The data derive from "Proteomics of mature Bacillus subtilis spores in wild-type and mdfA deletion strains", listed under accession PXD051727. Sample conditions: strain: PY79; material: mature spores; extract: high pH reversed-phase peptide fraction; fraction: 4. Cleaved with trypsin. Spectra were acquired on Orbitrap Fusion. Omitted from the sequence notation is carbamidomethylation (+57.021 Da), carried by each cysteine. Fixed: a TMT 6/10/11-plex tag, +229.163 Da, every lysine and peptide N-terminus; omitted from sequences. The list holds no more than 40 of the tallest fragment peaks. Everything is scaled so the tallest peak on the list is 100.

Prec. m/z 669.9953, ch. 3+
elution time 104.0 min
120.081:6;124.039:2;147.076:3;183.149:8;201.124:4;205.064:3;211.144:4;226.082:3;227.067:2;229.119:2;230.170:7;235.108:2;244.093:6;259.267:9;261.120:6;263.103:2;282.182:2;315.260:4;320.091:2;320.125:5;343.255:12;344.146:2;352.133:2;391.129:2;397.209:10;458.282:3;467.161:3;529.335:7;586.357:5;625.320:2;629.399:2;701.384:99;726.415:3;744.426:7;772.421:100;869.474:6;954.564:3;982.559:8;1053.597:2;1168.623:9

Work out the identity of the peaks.
120.08 immonium F, 147.08 y(1), 183.15 internal PL-CO, 201.12 internal DL-CO, 205.06 internal GM[Oxidation], 211.14 internal PL, 229.12 internal DL, 230.17 tag ion, 235.11 internal DF-CO, 244.09 y(2)-NH3, 261.12 y(2), 263.10 internal DF, 282.18 internal APL, 315.26 a(1), 320.13 internal DFG, 343.26 b(1), 344.15 internal DLD, 352.13 internal FGM[Oxidation], 391.13 y(3)-NH3, 397.21 internal DAPL, 467.16 internal DFGM[Oxidation], 529.34 b(2), 586.36 b(3), 625.32 internal PLADLD, 701.38 b(4), 744.43 a(5), 772.42 b(5), 869.47 b(6), 954.56 a(7), 982.56 b(7), 1053.60 b(8), 1168.62 b(9)

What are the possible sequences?
LWGDAPLADLDFGM[Oxidation]NQ
Match confidence: high
Close rivals: -

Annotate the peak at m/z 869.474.
The m/z 869.474 peak is b(6), meaning the first 6 residues (LWGDAP), charge 1+.

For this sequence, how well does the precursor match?
Calc. m/z 669.9943, error +1.5 ppm.

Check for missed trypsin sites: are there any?
No.

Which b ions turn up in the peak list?
b1, b2, b3, b4, b5, b6, b7, b8 and b9.